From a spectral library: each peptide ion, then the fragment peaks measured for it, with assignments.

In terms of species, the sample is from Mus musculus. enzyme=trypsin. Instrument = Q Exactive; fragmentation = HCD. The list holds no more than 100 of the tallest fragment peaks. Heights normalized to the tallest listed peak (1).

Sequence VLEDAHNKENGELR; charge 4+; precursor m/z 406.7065
113.071 : 0.18
119.049 : 0.22
120.081 : 0.05
129.102 : 0.41
130.050 : 0.05
130.086 : 0.11
130.096 : 0.04
137.079 : 0.27
138.065 : 0.04
145.043 : 0.05
147.044 : 0.15
147.112 : 0.14
149.023 : 0.07
156.077 : 0.06
158.092 : 0.14 y1-NH3
161.074 : 0.08
167.082 : 0.06
167.118 : 0.08
175.119 : 0.85 y1
181.061 : 0.07
185.164 : 0.27 a2
189.069 : 0.06
190.065 : 0.07
191.023 : 0.12
195.087 : 0.08
197.128 : 0.11
199.180 : 0.08
201.124 : 0.08
202.086 : 0.06
209.103 : 0.18
212.102 : 0.06
215.139 : 0.31
217.082 : 0.15
228.134 : 0.05
233.629 : 0.26
241.099 : 0.10
243.133 : 0.06
245.076 : 0.07
252.107 : 0.12
258.127 : 0.09
262.668 : 0.12
265.118 : 0.26
274.188 : 0.06
279.157 : 0.08
288.203 : 0.30 y2
299.062 : 0.06
303.148 : 0.13
303.213 : 0.10
312.179 : 0.07
313.192 : 0.07
313.689 : 0.12
324.130 : 0.13 int(DAH)
337.163 : 0.08
342.183 : 0.07
346.207 : 0.08
358.161 : 0.09 int(LED)
366.191 : 0.07 y9 3+
369.200 : 0.44
382.196 : 0.23
387.270 : 0.16
390.709 : 0.79
393.541 : 0.07
408.743 : 0.08
417.245 : 0.08 y3
447.249 : 0.28
449.224 : 0.10
459.544 : 0.08
465.215 : 0.13
466.252 : 1.00
471.554 : 0.13
474.266 : 0.27 y4
480.250 : 0.09 y8 2+
540.262 : 0.15 y9-NH3 2+
548.775 : 0.28 y9 2+
549.284 : 0.12
557.755 : 0.08
569.310 : 0.15
584.301 : 0.13 y10 2+
588.316 : 0.36 y5
607.388 : 0.07
610.294 : 0.08
611.284 : 0.07
625.382 : 0.21
626.376 : 0.11
628.305 : 0.15
634.299 : 0.10
641.810 : 0.20 y11 2+
683.352 : 0.12
697.328 : 0.12 y12-H2O 2+
706.331 : 0.18 y12 2+
717.355 : 0.20 y6
756.354 : 0.09
757.354 : 0.12
780.406 : 0.15
959.488 : 0.23 y8
Probability correct: 99%